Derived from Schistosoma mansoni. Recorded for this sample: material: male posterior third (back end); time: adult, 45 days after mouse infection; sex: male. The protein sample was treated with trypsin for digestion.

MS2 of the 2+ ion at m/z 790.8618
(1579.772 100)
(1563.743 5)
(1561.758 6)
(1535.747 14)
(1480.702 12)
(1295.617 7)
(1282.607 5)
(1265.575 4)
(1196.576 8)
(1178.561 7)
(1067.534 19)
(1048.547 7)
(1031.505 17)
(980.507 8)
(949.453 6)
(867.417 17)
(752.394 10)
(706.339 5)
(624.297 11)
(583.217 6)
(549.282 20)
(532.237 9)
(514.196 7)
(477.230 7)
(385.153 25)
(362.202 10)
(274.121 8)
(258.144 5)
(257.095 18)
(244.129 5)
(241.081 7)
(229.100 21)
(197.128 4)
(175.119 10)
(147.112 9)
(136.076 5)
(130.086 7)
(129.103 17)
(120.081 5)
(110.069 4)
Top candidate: C(+39.99)LQESIDKFDSQK 75%
Measured neutral mass: 1579.709 Da
Annotated peaks: 120.081 = F immonium | 129.103 = y1-H2O+ | 130.086 = y1-NH3+ | 147.112 = y1+ | 229.100 = a2+ | 244.129 = int. DK | 257.095 = b2+ | 258.144 = y2-NH3+ | 362.202 = y3+ | 385.153 = b3+ | 477.230 = y4+ | 514.196 = b4+ | 583.217 = b5-H2O+ | 624.297 = y5+ | 752.394 = y6+ | 867.417 = y7+ | 980.507 = y8+ | 1067.534 = y9+ | 1178.561 = y10-H2O+ | 1196.576 = y10+